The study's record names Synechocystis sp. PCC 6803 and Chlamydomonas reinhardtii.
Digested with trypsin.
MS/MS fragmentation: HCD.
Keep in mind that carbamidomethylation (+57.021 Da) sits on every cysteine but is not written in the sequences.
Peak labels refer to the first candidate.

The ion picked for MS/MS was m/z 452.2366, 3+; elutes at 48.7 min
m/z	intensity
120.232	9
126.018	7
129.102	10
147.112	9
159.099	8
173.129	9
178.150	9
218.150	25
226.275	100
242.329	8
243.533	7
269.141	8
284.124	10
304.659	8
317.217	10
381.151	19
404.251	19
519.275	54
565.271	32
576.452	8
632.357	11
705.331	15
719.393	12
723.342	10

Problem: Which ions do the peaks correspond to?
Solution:
- y1 +K, 147.112
- y2 +A, 218.150
- y3 +V, 317.217
- y4 +S, 404.251
- y5 +N(deam), 519.275
- y6 +L, 632.357
- y7 +S, 719.393
- b4, 381.151
- b6 +AL, 565.271
- b8 +AS, 723.342
- y1-18, 129.102
- b8-18, 705.331

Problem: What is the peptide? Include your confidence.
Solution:
1) DAHGALASLN(deam)SVAK - 0.99

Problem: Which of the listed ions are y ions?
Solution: y1, y2, y3, y4, y5, y6 and y7.

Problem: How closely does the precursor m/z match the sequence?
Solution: The computed m/z is 452.2369; the error is therefore -0.6 ppm.